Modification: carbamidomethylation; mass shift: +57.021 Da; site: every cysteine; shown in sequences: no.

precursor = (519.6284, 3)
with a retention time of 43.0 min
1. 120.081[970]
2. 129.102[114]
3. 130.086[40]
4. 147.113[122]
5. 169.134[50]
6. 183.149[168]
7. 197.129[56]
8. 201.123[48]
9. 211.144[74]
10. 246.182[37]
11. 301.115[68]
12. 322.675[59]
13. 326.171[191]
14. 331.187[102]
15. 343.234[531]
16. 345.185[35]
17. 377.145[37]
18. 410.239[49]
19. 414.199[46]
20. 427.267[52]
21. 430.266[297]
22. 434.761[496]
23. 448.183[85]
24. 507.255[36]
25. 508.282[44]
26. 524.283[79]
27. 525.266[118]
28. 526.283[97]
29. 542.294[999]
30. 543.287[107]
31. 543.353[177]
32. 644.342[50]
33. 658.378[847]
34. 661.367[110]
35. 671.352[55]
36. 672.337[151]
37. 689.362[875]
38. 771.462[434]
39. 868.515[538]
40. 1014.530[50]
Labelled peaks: 120.08 (immonium F), 129.10 (y1-H2O), 130.09 (y1-NH3), 147.11 (y1), 169.13 (internal PV-CO), 183.15 (internal PL-CO), 197.13 (internal PV), 201.12 (internal LS), 211.14 (internal PL), 246.18 (y2), 301.12 (internal AND), 326.17 (internal PLD), 343.23 (y3), 345.19 (b6^2+), 377.15 (internal NDF), 410.24 (b4-NH3), 414.20 (internal LAND), 427.27 (b4), 430.27 (y4), 434.76 (y8^2+), 448.18 (internal ANDF), 524.28 (b5-H2O), 525.27 (b5-NH3), 542.29 (b5), 543.35 (y5), 658.38 (y6), 661.37 (a6), 671.35 (b6-H2O), 672.34 (b6-NH3), 689.36 (b6), 771.46 (y7), 868.52 (y8), 1014.53 (b9)
Proposed peptide: KLANDFPLDLSPVK
ID confidence: confident
Not ruled out: nothing close
Mods: none; Precursor error: +1.5 ppm; Neutral mass: 1555.863 Da; Order not shown by the fragments: K1-N4

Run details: Sample conditions: run type: standard. Fragmented by HCD. The sample consists of synthetic peptides.